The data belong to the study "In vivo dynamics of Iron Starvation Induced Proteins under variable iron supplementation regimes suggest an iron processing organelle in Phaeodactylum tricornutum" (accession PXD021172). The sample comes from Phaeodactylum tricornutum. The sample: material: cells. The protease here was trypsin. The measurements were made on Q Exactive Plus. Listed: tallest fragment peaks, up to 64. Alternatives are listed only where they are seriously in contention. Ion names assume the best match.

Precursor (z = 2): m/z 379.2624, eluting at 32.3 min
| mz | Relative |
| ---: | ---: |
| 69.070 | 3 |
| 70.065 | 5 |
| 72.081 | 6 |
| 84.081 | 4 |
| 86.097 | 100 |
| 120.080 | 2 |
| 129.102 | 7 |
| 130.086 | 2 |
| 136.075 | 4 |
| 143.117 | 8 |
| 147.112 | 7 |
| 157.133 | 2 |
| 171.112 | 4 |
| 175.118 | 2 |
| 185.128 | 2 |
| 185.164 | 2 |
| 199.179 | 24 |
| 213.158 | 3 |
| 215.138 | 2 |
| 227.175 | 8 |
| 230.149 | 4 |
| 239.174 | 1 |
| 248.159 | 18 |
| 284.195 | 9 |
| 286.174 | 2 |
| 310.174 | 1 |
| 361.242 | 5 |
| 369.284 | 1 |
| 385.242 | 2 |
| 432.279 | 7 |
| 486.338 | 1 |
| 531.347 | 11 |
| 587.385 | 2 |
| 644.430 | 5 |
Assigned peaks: {"72.08": "imm V", "84.08": "imm K-NH3", "86.10": "imm L/I", "129.10": "y1-H2O", "130.09": "y1-NH3", "143.12": "int(VA-CO)", "147.11": "y1", "157.13": "int(AI-CO)", "171.11": "int(VA)", "185.13": "int(AI)", "185.16": "int(LV-CO)", "199.18": "a2", "213.16": "int(LV)", "215.14": "int(IT)", "227.18": "b2", "230.15": "y2-H2O", "248.16": "y2", "284.20": "int(LVA)", "286.17": "int(AIT)", "361.24": "y3", "385.24": "int(VAIT)", "432.28": "y4", "531.35": "y5", "644.43": "y6"}
Leading candidate: ILVAITK [90%]
Mods: none; Formula: C36H68N8O9; Calculated mass: 756.5109 Da; Order not shown by the fragments: none